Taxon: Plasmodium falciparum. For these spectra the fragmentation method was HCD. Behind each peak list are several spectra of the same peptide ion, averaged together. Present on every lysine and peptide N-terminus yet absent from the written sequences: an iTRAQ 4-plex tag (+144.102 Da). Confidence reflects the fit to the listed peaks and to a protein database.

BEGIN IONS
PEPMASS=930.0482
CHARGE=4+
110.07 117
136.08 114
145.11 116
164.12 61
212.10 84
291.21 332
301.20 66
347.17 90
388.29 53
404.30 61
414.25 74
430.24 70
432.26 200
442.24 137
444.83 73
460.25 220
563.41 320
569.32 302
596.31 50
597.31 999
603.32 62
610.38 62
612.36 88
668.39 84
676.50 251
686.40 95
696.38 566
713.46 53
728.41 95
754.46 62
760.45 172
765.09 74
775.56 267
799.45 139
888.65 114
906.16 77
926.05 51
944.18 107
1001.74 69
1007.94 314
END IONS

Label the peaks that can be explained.
y1 291.21; y2 563.41; y3 676.50; y4 775.56; y4 2+ 388.29; y5 888.65; y5 2+ 444.83; y6 1001.74; y20 3+ 1007.94; b2 347.17; b3 460.25; b4 597.31; b5 696.38; b10 2+ 728.41; b16 3+ 765.09; b19 3+ 906.16; b3-H2O 442.24; a3 432.26; a4 569.32; a5 668.39; internal-PN 212.10; internal-KPQN 612.36; internal-PNIYK 760.45; immonium H 110.07; immonium Y 136.08; tag ion 145.11

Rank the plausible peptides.
1. DSIHVPNIYKPQNKPEPYYLIVLKK - 99%

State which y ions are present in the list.
y1, y2, y3, y4, y5, y6 and y20.

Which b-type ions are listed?
b2, b3, b4, b5, b10, b16 and b19.